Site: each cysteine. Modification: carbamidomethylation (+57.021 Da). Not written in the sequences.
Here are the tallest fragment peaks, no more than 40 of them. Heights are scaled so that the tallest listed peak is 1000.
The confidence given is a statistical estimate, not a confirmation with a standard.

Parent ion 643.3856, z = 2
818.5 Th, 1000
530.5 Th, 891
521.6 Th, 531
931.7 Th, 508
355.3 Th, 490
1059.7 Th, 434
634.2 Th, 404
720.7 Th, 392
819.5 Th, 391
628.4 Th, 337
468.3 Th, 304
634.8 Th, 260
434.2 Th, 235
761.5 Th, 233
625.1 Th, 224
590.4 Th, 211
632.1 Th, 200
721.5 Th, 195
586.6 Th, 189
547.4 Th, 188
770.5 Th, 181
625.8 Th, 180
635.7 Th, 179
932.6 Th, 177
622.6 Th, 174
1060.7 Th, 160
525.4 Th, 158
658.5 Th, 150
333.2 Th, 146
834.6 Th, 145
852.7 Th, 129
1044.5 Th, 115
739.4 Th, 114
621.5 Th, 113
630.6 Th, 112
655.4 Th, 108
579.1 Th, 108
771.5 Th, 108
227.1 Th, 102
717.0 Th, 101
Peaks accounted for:
y3 +DAK: 333.2
y4 +T: 434.2
y5 +L: 547.4
y7 +LT: 761.5
y8 +G: 818.5
y9 +L: 931.7
y10 +Q: 1059.7
y10++: 530.5
b2 +LI: 227.1
b3 +Q: 355.3
b4 +L: 468.3
b5 +G: 525.4
b7 +LT: 739.4
b8 +L: 852.7
b6-NH3: 621.5
b8-H2O: 834.6
precursor-H2O++: 634.2
y8 isotope: 819.5
y9 isotope: 932.6
y10 isotope: 1060.7
Candidates, best first: {"LIQLGLTLTDAK": "high"}
Modified residues: none
Molecular formula: C58H104N14O18
Matched intensity: 61%
Bond coverage: 7 of 11
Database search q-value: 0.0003
Measured neutral mass: 1284.757 Da
Residues the ladder does not order: L6-T7, D10-K12

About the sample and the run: The sample originates from Chlamydomonas reinhardtii. Recorded for this sample: run type: fraction series; strain: UTEX 2337 (cell wall-less); material: whole cells; extract: nuclear extract (CelLytic PN kit); method: size exclusion fractionation (BioSep-SEC-s4000), Orbitrap Fusion; fraction: 34. Digestion protease: trypsin. The fragment scans are low resolution (about ±0.5 m/z).